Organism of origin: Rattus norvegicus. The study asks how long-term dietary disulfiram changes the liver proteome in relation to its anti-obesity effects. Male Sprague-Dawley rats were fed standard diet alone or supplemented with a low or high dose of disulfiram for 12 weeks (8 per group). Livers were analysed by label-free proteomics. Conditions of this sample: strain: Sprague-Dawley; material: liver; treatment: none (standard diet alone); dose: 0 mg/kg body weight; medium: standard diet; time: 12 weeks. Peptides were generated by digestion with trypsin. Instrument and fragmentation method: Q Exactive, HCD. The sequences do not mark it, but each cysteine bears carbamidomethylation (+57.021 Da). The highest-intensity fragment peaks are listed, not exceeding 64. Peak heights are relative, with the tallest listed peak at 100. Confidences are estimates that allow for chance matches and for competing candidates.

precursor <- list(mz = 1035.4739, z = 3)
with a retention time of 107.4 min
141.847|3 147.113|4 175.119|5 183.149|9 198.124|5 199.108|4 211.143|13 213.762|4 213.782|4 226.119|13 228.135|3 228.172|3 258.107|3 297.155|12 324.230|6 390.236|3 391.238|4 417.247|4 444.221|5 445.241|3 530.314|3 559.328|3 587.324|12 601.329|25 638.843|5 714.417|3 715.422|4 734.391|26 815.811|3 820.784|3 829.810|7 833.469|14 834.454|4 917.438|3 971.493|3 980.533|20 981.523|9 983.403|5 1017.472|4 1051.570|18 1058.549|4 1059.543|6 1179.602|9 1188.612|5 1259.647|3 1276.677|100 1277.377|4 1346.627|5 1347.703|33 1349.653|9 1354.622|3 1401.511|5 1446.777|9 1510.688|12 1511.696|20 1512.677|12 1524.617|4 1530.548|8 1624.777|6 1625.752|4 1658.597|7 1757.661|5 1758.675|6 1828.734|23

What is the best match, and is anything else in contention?
TPSGGSEETHCEEEQVAPQAFVFGQNLR
P(correct): 99%

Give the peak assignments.
ion	m/z
y1	175.119
y4	530.314
y5	587.324
y6	734.391
y7	833.469
y8	980.533
y9	1051.570
y11	1276.677
y11^2+	638.843
y12	1347.703
y13	1446.777
b2	199.108
b10	983.403
b13	1401.511
b14	1530.548
b15	1658.597
b15^2+	829.810
b16	1757.661
b17	1828.734
y11-NH3	1259.647
internal PQ-CO	198.124
internal PQ	226.119
internal QV	228.135
internal EQ	258.107
internal APQ	297.155
internal PQAF	444.221
b16 isotope	1758.675
Probable second peptide in the scan: FSPLLYCQSQELPNGSVK [z=2] - y1 147.113, y4 390.236, b4 445.241, y6 601.329, y10 1058.549, y12 1346.627